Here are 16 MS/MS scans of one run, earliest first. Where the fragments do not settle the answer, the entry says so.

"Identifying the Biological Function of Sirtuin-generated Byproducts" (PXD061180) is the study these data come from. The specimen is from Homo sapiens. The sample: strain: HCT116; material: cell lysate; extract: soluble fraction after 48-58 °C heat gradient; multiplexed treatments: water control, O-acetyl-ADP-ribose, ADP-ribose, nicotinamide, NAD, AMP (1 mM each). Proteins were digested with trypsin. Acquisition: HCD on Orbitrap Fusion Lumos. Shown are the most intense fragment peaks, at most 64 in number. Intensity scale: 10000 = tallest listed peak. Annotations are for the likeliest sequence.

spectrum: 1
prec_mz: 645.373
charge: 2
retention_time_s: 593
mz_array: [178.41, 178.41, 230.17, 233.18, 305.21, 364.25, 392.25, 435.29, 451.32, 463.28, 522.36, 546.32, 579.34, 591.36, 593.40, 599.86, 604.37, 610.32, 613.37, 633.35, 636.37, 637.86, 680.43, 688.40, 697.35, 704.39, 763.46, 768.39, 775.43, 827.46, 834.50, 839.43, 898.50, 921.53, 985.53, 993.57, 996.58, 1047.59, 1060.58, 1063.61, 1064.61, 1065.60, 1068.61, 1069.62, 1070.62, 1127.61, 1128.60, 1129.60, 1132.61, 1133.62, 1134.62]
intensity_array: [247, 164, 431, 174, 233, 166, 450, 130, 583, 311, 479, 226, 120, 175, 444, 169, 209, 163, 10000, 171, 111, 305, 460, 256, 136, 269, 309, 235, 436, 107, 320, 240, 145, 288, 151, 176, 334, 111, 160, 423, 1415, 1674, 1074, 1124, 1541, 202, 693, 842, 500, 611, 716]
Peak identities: y1 +K[+304.2071] (451.32) | y2 +A (522.36) | y3 +A (593.40) | y4 +S (680.43) | y5 +M[+15.9949] (827.46) | y6 +A (898.50) | b1 +[+304.2071]-S (392.25) | b2 +A (463.28) | b3 +M[+15.9949] (610.32) | b4 +S (697.35) | b5 +A (768.39) | b6 +A (839.43) | y5-64 (763.46) | y6-64 (834.50) | b3-64 (546.32) | b4-64 (633.35) | b5-64 (704.39) | b6-64 (775.43) | a1 (364.25) | a2 (435.29) | precursor-64^2 (613.37) | precursor-18^2 (636.37) | tag ion (305.21)
Suggested sequence: [+304.2071]-SAM[+15.9949]SAAK[+304.2071]
Estimated confidence: 90%
Bond coverage: 6 of 6
Taxon: Homo sapiens
Residues the ladder does not order: none

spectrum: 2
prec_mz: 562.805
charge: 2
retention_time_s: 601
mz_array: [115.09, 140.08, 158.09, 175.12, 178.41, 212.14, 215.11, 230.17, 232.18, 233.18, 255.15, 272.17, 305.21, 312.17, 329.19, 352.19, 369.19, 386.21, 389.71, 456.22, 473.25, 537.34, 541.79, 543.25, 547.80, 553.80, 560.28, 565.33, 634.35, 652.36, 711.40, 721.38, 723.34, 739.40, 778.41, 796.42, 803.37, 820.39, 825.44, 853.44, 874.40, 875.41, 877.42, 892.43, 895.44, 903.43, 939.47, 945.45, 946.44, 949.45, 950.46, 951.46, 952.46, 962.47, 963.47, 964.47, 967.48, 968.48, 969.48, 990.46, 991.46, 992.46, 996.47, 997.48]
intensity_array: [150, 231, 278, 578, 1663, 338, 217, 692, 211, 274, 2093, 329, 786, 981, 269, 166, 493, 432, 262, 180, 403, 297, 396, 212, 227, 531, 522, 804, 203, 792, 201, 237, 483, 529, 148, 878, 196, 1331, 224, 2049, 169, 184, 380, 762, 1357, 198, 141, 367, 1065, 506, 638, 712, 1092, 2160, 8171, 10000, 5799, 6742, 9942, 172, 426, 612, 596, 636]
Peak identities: y1 +R (175.12) | y2 +P (272.17) | y3 +G (329.19) | y4 +G (386.21) | y5 +S (473.25) | y6 +S (560.28) | y7 +Y (723.34) | b2 +[+304.2071]-PY (565.33) | b3 +S (652.36) | b4 +S (739.40) | b5 +G (796.42) | b6 +G (853.44) | y1-17 (158.09) | y2-17 (255.15) | y3-17 (312.17) | y4-17 (369.19) | y5-17 (456.22) | y6-17 (543.25) | b3-18 (634.35) | b4-18 (721.38) | b5-18 (778.41) | a2 (537.34) | a4 (711.40) | a6 (825.44) | precursor-18^2 (553.80) | tag ion (305.21)
Suggested sequence: [+304.2071]-PYSSGGPR
Estimated confidence: 99%
Bond coverage: 7 of 7
Taxon: Homo sapiens
Residues the ladder does not order: none

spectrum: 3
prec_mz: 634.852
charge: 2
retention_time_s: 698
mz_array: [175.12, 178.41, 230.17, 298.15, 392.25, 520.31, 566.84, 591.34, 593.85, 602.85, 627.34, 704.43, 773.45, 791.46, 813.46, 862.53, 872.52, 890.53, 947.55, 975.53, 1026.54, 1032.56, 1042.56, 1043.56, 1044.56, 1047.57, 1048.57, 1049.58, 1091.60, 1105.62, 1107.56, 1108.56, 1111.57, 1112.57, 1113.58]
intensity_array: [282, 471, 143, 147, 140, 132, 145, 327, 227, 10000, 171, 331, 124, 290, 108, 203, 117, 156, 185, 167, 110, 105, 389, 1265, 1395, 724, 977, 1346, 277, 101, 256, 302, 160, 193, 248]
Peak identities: y1 +R (175.12) | b1 +[+304.2071]-S (392.25) | b2 +Q (520.31) | b3 +A (591.34) | b4 +I (704.43) | b5 +S (791.46) | b6 +V (890.53) | b7 +G (947.55) | y8-64 (813.46) | b5-18 (773.45) | b6-18 (872.52) | a6 (862.53) | precursor-64^2 (602.85)
Suggested sequence: [+304.2071]-SQAISVGM[+15.9949]R
Estimated confidence: 90%
Bond coverage: 8 of 8
Taxon: Homo sapiens
Residues the ladder does not order: none

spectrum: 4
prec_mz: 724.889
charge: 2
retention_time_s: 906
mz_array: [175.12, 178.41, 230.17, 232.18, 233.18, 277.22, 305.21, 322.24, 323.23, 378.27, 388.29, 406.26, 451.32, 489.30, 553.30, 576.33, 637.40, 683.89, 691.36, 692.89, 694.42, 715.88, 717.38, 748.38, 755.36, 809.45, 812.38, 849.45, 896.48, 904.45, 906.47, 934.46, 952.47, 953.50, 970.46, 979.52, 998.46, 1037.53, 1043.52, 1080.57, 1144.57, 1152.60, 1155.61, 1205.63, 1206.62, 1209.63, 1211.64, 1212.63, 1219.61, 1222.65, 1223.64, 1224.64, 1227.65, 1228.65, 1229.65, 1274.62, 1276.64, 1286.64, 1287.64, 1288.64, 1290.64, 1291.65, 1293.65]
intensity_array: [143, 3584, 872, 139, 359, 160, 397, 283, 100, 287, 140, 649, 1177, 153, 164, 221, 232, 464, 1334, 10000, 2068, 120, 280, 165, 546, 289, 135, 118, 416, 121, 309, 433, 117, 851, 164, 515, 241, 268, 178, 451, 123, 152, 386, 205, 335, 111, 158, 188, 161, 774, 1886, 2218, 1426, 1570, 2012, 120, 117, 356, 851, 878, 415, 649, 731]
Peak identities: y1 +K[+304.2071] (451.32) | y2 +W (637.40) | y3 +G (694.42) | y4 +D (809.45) | y5 +S (896.48) | y6 +M[+15.9949] (1043.52) | b1 +[+304.2071]-T (406.26) | b2 +M[+15.9949] (553.30) | b4 +SD (755.36) | b5 +G (812.38) | b6 +W (998.46) | y6-64 (979.52) | b2-64 (489.30) | b3-64 (576.33) | b4-64 (691.36) | b5-64 (748.38) | b6-64 (934.46) | a1 (378.27) | a6 (970.46) | precursor-64^2 (692.89) | precursor-18^2 (715.88) | tag ion (305.21)
Suggested sequence: [+304.2071]-TM[+15.9949]SDGWK[+304.2071]
Estimated confidence: 90%
Bond coverage: 6 of 6
Residues the ladder does not order: none

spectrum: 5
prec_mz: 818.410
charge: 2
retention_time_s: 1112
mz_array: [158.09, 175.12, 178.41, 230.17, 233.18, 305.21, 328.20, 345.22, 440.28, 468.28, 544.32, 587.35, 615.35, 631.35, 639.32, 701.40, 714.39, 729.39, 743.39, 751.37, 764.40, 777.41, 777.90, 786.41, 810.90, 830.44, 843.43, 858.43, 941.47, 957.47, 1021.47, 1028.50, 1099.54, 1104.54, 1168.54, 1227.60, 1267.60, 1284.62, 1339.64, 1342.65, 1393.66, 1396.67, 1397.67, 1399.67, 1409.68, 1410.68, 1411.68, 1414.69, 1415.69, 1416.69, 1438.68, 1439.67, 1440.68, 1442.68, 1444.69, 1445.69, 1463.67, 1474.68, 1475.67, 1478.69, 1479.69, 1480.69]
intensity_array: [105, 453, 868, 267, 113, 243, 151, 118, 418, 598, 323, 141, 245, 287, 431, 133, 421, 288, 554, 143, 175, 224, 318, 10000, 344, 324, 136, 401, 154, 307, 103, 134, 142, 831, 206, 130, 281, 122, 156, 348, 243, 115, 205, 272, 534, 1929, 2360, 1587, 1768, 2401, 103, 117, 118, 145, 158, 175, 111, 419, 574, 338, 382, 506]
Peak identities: y1 +R (175.12) | y3 +GL (345.22) | y5 +AQ (544.32) | y6 +S (631.35) | y9 +NEM[+15.9949] (1021.47) | y10 +F (1168.54) | b1 +[+304.2071]-Y (468.28) | b2 +F (615.35) | b3 +N (729.39) | b4 +E (858.43) | y1-17 (158.09) | y3-17 (328.20) | y7-64 (714.39) | y8-64 (843.43) | y9-64 (957.47) | y10-64 (1104.54) | b5-64 (941.47) | b6-64 (1028.50) | b7-64 (1099.54) | b8-64 (1227.60) | b9-64 (1284.62) | b10-17 (1444.69) | a1 (440.28) | a2 (587.35) | a3 (701.40) | a4 (830.44) | precursor-64^2 (786.41) | tag ion (305.21) | b10-17 iso1 (1445.69)
Suggested sequence: [+304.2071]-YFNEM[+15.9949]SAQGLR
Estimated confidence: 90%
Bond coverage: 8 of 10
Taxon: Homo sapiens
Residues the ladder does not order: A7-Q8, G9-L10

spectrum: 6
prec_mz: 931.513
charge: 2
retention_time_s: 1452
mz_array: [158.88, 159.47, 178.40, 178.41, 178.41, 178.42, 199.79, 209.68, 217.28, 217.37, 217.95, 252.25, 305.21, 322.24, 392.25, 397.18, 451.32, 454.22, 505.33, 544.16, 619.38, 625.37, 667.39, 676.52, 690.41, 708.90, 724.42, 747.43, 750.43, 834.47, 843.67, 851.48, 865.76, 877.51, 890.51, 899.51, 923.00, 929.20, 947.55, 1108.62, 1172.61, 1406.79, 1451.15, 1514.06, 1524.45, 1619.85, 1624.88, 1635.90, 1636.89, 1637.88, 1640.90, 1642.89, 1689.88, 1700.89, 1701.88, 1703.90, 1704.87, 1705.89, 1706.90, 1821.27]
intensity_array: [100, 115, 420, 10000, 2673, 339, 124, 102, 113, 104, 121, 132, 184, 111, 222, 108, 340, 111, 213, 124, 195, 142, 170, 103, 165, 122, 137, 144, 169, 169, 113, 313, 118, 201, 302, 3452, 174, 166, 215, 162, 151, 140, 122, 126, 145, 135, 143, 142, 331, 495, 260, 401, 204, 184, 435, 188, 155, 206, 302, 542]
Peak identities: y1 +K[+304.2071] (451.32) | y3 +SE (667.39) | y8 (1172.61) | b1 +[+304.2071]-S (392.25) | b2 +L (505.33) | b3 +N (619.38) | b4 +A (690.41) | b5 +G (747.43) | b6 +S (834.47) | b7 +L (947.55) | y4-64 (750.43) | y5-64 (851.48) | y8-64 (1108.62) | precursor-64^2 (899.51) | precursor-17^2 (923.00) | tag ion (305.21)
Suggested sequence: [+304.2071]-SLNAGSLTM[+15.9949]SEK[+304.2071]
Estimated confidence: 90%
Bond coverage: 9 of 11
Taxon: Homo sapiens
Residues the ladder does not order: T8-M9, S10-E11

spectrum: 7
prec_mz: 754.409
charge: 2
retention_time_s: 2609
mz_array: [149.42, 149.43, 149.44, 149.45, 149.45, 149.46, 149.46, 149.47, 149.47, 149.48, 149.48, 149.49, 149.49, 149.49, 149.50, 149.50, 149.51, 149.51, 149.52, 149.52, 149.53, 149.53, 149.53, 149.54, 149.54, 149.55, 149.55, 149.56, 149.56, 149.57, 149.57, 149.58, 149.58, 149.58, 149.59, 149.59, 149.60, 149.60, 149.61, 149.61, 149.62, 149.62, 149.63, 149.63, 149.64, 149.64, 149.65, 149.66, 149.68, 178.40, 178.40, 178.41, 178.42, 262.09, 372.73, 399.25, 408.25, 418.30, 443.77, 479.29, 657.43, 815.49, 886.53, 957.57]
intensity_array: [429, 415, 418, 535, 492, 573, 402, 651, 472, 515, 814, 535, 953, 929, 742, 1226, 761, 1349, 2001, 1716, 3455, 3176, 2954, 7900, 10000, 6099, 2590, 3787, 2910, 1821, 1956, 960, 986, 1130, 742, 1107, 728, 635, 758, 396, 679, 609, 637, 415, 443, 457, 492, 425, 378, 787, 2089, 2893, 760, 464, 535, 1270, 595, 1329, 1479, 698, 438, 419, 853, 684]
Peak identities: b1 +[+304.2071]-I (418.30) | b4 +PAA (657.43) | b6 +SA (815.49) | b7 +A (886.53) | b8 +A (957.57)
Suggested sequence: [+304.2071]-IPAASAAAM[+15.9949]NLAS
Estimated confidence: 75%

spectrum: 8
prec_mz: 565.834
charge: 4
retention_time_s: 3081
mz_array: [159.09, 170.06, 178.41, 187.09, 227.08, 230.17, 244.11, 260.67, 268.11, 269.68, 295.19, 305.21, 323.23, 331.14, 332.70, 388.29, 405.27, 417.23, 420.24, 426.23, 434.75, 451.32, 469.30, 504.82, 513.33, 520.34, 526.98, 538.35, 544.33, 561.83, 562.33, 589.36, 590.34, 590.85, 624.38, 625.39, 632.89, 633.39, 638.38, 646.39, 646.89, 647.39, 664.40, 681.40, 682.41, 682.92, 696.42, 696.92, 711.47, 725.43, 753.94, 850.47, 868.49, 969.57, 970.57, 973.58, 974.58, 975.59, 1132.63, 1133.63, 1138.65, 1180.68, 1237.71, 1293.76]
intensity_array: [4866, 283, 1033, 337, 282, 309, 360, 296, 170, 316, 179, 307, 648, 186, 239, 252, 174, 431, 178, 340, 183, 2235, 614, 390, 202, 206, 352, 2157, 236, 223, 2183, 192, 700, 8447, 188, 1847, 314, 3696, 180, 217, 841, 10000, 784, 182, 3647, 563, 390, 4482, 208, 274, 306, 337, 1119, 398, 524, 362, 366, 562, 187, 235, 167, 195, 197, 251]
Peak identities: y1 +K[+304.2071] (451.32) | y2 +S (538.35) | y2^2 (269.68) | y3 +S (625.39) | y5 +GW (868.49) | y5^2 (434.75) | b8^2 (696.92) | b9^2 +G (725.43) | y2-18 (520.34) | y2-18^2 (260.67) | y5-18 (850.47) | y5-17^2 (426.23) | internal GWS (331.14) | immonium W (159.09) | tag ion (305.21)
Suggested sequence: LEYLVK[+304.2071]WRGWSSK[+304.2071]
Estimated confidence: 75%

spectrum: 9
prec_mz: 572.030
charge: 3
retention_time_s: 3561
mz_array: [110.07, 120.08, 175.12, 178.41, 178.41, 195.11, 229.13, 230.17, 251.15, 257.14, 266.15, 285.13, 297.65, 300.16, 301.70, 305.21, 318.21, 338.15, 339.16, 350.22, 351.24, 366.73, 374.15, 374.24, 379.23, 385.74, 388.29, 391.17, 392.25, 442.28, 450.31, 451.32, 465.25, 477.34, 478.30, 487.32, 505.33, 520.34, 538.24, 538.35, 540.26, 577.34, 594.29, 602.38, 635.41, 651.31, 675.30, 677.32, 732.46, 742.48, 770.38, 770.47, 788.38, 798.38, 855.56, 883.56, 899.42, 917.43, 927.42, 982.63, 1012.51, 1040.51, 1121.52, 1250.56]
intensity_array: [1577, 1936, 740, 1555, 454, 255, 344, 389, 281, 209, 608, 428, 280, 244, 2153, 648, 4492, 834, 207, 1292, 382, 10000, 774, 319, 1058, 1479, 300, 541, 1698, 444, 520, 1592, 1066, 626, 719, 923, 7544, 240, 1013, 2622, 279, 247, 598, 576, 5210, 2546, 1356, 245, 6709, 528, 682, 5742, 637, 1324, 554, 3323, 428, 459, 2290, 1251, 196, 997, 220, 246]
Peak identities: y1 +K[+304.2071] (451.32) | y2 +S (538.35) | y3 +P (635.41) | y3^2 (318.21) | y4 +P (732.46) | y4^2 (366.73) | b1 +[+304.2071]-S (392.25) | b2 +L (505.33) | b3 +P (602.38) | b5 +PA (770.47) | b6 +L (883.56) | b7 +V (982.63) | y2-18 (520.34) | b2-18 (487.32) | a2 (477.34) | a5 (742.48) | a6 (855.56) | internal PP (195.11) | internal PPA (266.15) | internal LPPA (379.23) | internal PPALV (478.30) | tag ion (305.21)
Suggested sequence: [+304.2071]-SLPPALVPPSK[+304.2071]
Estimated confidence: 99%
Bond coverage: 9 of 10
Taxon: Homo sapiens
Residues the ladder does not order: P4-A5

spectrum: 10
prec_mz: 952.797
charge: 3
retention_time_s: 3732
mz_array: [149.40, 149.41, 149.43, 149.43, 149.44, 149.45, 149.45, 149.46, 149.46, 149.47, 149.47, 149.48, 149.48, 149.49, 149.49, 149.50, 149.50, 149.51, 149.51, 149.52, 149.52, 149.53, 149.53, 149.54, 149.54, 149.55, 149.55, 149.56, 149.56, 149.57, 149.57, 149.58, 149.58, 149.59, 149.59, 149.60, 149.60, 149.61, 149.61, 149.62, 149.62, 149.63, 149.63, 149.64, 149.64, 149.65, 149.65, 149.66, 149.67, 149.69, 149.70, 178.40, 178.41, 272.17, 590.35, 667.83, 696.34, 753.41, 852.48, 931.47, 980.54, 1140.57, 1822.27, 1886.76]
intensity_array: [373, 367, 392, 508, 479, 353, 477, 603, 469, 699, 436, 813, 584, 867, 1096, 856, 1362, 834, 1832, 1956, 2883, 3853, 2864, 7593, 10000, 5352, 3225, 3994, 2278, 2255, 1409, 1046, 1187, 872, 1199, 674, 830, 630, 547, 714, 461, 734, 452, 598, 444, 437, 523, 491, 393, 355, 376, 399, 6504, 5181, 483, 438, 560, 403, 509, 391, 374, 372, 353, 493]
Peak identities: y2 +PR (272.17) | b3 +[+304.2071]-IGD (590.35) | b4 +Y (753.41) | b5 +V (852.48) | b6 +Q (980.54) | b7 +C[+57.0215] (1140.57) | b9^2 +HG (667.83) | b10^2 +G (696.34)
Suggested sequence: [+304.2071]-IGDYVQC[+57.0215]HGGVSLVEQM[+15.9949]FQDPR via the M+1 peak
Estimated confidence: 55%

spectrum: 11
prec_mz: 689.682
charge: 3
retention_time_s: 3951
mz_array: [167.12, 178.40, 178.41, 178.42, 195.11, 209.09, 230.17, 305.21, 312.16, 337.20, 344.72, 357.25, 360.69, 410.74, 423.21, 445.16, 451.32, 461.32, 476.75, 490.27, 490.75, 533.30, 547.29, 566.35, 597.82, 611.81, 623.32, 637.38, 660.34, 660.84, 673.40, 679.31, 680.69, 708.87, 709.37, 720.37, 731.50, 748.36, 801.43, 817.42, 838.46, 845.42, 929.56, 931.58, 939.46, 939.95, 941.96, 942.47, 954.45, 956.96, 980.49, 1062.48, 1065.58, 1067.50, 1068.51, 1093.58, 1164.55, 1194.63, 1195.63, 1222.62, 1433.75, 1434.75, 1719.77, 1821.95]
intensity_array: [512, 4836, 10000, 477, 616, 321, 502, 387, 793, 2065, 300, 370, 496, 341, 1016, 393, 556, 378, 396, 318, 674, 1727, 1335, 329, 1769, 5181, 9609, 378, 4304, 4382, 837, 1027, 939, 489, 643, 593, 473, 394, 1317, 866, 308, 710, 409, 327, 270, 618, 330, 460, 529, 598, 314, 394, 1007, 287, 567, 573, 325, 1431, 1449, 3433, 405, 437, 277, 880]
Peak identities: y1 +K[+304.2071] (451.32) | y4 +SM[+15.9949]C[+57.0215] (845.42) | y4^2 (423.21) | b9 (980.49) | b10 +L (1093.58) | b11 +E (1222.62) | a10 (1065.58) | a11 (1194.63) | tag ion (305.21) | a11 iso1 (1195.63)
Suggested sequence: MVVTFLMSALESM[+15.9949]C[+57.0215]K[+304.2071]
Estimated confidence: 45%

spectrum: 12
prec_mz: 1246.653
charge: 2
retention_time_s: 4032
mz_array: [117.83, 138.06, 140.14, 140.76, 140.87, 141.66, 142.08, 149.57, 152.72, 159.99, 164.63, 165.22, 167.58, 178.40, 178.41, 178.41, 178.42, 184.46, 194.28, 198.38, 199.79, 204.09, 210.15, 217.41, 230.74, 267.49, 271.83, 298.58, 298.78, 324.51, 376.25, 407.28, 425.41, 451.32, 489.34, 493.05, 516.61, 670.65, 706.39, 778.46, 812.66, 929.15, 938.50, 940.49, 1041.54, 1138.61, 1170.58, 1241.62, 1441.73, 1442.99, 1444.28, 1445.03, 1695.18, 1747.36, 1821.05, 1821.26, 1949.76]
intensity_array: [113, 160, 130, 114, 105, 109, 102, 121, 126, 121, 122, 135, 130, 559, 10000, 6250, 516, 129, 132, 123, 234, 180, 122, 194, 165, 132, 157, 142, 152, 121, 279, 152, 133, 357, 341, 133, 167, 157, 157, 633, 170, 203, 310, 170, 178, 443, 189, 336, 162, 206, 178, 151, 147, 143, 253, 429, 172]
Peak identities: y1 +K[+304.2071] (451.32) | y4 +PTE (778.46) | y5 +C[+57.0215] (938.50) | y7 +SL (1138.61) | b1 +[+304.2071]-A (376.25) | b2 +I (489.34) | b5 +QC[+57.0215]Y (940.49) | b6 +T (1041.54) | b7 +E (1170.58) | b8 +A (1241.62) | b10 +IS (1441.73)
Suggested sequence: [+304.2071]-AIQC[+57.0215]YTEAISLC[+57.0215]PTEK[+304.2071]
Estimated confidence: 90%
Bond coverage: 11 of 15
Taxon: Homo sapiens
Residues the ladder does not order: Q3-Y5, P13-E15

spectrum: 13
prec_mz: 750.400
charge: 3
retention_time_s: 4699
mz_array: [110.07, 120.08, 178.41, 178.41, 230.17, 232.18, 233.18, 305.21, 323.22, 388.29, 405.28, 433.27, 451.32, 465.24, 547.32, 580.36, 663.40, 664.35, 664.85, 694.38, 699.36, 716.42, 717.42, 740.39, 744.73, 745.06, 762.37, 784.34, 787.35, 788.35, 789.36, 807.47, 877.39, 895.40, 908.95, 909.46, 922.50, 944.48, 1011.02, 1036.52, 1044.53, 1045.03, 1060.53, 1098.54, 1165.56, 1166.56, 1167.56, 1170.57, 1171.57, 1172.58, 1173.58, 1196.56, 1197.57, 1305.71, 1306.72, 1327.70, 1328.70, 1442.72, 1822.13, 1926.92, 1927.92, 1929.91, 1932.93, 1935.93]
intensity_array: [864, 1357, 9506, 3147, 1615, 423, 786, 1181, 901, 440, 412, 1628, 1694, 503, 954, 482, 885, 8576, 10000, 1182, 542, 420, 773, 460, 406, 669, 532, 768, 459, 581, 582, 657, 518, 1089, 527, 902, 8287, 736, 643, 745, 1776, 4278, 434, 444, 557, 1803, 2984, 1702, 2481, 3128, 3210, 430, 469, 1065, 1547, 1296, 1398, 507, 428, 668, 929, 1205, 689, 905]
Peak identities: y1 +K[+304.2071] (451.32) | y3 +C[+57.0215]E[+21.9819] (762.37) | y8 (1327.70) | y8^2 (664.35) | y9 +D (1442.72) | b1 +[+304.2071]-Q (433.27) | b2 +N (547.32) | b3 +F (694.38) | b4 +I (807.47) | b5 +D (922.50) | a1 (405.28) | precursor-17^3 (744.73) | immonium F (120.08) | tag ion (305.21) | y8^2 iso1 (664.85) | precursor-17^3 iso1 (745.06) | y8 iso1 (1328.70)
Suggested sequence: [+304.2071]-QNFIDPLQNLC[+57.0215]EK[+304.2071] + a sodium ion in place of a proton (+21.982 Da) (site open)
Estimated confidence: 90%
Taxon: Homo sapiens

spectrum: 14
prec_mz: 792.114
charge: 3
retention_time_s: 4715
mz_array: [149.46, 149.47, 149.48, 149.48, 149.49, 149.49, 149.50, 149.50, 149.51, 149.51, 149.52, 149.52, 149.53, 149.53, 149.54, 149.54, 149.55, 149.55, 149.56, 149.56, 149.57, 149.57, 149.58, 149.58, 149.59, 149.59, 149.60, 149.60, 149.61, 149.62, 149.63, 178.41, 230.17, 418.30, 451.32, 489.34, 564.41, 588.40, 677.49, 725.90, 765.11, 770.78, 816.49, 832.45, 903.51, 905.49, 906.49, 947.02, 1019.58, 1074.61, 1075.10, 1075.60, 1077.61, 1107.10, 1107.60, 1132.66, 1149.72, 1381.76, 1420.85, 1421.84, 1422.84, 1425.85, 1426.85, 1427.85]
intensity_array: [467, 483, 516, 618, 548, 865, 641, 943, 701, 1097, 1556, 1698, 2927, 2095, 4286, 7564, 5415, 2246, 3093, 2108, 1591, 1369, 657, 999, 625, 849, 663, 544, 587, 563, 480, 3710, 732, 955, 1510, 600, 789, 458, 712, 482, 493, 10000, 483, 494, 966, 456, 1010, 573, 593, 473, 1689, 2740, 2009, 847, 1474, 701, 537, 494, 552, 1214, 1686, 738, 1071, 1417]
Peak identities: y1 +K[+304.2071] (451.32) | y2 +I (564.41) | b1 +[+304.2071]-L (418.30) | b2 +A (489.34) | b3 +V (588.40) | b5 +NN (816.49) | y10-64 (1381.76) | precursor-64^3 (770.78)
Suggested sequence: [+304.2071]-LAVNNIAGIEEVNM[+15.9949]IK[+304.2071] plus a sodium ion in place of a proton (+21.982 Da), site not determined
Estimated confidence: 40%

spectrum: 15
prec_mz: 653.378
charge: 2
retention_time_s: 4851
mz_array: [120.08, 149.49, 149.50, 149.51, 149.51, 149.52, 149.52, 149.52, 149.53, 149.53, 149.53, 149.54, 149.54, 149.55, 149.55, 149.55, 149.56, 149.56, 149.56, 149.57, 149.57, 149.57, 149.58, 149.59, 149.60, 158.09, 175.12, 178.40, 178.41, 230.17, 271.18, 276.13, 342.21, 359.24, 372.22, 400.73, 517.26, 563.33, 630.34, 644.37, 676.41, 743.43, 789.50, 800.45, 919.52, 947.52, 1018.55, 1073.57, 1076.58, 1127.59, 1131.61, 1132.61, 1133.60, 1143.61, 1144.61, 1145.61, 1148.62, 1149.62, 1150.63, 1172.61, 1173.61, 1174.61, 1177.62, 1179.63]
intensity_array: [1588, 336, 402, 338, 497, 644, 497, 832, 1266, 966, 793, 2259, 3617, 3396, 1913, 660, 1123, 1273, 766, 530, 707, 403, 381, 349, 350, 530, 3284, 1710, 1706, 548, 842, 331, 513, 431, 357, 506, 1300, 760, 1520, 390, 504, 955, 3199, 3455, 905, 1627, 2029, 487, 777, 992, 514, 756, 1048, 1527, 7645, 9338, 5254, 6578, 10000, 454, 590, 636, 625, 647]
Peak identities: y1 +R (175.12) | y3 +AL (359.24) | y5 +GF (563.33) | y6 +L (676.41) | y7 +L (789.50) | b2 +[+304.2071]-D[-18.0106]D (517.26) | b3 +L (630.34) | b4 +L (743.43) | b5 +G (800.45) | b6 +F (947.52) | b7 +A (1018.55) | y1-17 (158.09) | y2-17 (271.18) | y3-17 (342.21) | a6 (919.52) | precursor-18^2 (644.37) | internal GFA (276.13) | immonium F (120.08)
Suggested sequence: [+304.2071]-D[-18.0106]DLLGFALR
Estimated confidence: 45%
Other candidates: [+304.2071]-DD[-18.0106]LLGFALR (confidence 45%)
The fragments leave the site open.
Taxon: Homo sapiens

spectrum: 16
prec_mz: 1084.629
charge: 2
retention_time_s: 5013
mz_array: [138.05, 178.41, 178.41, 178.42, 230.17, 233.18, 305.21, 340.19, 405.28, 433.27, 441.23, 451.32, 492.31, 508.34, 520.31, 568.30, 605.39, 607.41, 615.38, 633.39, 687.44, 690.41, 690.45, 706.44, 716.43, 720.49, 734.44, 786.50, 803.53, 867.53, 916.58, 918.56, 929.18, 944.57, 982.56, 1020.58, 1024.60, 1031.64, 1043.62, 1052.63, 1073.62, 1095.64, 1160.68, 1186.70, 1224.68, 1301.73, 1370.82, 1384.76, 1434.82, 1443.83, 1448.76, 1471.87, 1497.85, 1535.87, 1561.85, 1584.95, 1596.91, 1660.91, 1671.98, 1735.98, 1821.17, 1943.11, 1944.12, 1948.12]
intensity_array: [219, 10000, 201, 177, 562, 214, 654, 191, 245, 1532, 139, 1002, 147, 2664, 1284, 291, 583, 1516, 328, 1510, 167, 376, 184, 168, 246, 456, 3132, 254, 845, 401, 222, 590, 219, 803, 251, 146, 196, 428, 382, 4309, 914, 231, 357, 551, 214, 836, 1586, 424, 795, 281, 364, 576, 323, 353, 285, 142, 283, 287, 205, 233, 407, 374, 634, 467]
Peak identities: y1 +K[+304.2071] (451.32) | y2 +G (508.34) | y3 +V (607.41) | y4 +I (720.49) | y5 +M[+15.9949] (867.53) | y6 +D (982.56) | y7 +I (1095.64) | y8 +E (1224.68) | y10 +PI (1434.82) | y11 +T (1535.87) | y13 +SI (1735.98) | b1 +[+304.2071]-Q (433.27) | b2 +S (520.31) | b3 +I (633.39) | b4 +T (734.44) | b6 +PI (944.57) | b7 +E (1073.62) | b8 +I (1186.70) | b9 +D (1301.73) | b10 +M[+15.9949] (1448.76) | b11 +I (1561.85) | b12 +V (1660.91) | y5-64 (803.53) | y6-64 (918.56) | y7-64 (1031.64) | y8-64 (1160.68) | y10-64 (1370.82) | y11-64 (1471.87) | y12-64 (1584.95) | y13-64 (1671.98) | b3-18 (615.38) | b4-18 (716.43) | b10-64 (1384.76) | b11-64 (1497.85) | b12-64 (1596.91) | a1 (405.28) | a2 (492.31) | a3 (605.39) | a4 (706.44) | a6 (916.58) | precursor-64^2 (1052.63) | internal PIE (340.19) | internal TPIE (441.23) | internal PIEID (568.30) | tag ion (305.21)
Suggested sequence: [+304.2071]-QSITPIEIDM[+15.9949]IVGK[+304.2071]
Estimated confidence: 99%
Bond coverage: 12 of 13
Taxon: Homo sapiens
Residues the ladder does not order: P5-I6